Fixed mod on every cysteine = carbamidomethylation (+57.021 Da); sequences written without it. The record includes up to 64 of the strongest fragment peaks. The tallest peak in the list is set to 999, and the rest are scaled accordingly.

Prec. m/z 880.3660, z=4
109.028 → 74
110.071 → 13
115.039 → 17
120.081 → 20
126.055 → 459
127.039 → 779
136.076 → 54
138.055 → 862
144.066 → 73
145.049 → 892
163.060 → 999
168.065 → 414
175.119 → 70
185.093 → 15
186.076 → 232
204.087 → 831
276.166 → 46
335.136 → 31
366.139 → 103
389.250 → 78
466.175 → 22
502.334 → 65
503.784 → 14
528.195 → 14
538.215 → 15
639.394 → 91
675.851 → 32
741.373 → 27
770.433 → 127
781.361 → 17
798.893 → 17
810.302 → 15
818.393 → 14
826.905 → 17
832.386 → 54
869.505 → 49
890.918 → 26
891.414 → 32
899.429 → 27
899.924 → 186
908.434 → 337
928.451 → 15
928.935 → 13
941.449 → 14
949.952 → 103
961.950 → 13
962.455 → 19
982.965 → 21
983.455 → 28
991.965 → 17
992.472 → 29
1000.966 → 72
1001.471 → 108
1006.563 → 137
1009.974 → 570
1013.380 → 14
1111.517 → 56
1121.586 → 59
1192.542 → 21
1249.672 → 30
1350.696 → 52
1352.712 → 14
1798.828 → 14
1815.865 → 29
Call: YGN(HexNAc2Hex8)MTQDHVMHLLTR
Probability: 0.90
Mods: an N-glycan of composition HexNAc2Hex8 on N3
Chemical formula: C141H228N26O73S2
Matched intensity: 52%
Backbone bonds with an ion: 12 of 14
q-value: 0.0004
From protein: H-2 class II histocompatibility antigen gamma chain (Cd74, P04441)
Location: 117-131
Protein's organism: Mus musculus
Measured neutral mass: 3517.435 Da
Residues the ladder does not order: G2-N3, T5-Q6
What each peak is:
- imm. H, 110.071
- imm. Y, 136.076
- oxonium HexNAc fragment, 138.055
- oxonium HexNAc fragment, 144.066
- oxonium HexNAc-2H2O, 168.065
- y1, 175.119
- oxonium HexNAc-H2O, 186.076
- oxonium HexNAc, 204.087
- y2, 276.166
- b3, 335.136
- oxonium HexHexNAc, 366.139
- y3, 389.250
- b4, 466.175
- y4, 502.334
- y8++, 503.784
- oxonium Hex2HexNAc, 528.195
- y5, 639.394
- y11++, 675.851
- y12++, 741.373
- y6, 770.433
- b7, 810.302
- y14-NH3++, 818.393
- y14++, 826.905
- y7, 869.505
- Y0++, 908.434
- y8, 1006.563
- Y1++, 1009.974
- Y2++, 1111.517
- y9, 1121.586
- Y3++, 1192.542
- y11, 1350.696
- Y0, 1815.865

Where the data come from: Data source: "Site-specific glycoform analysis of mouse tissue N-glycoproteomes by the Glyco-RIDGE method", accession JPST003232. The analysed material came from Mus musculus. Sample details: material: spleen. The digest was prepared with trypsin. Instrument | LTQ Orbitrap Velos.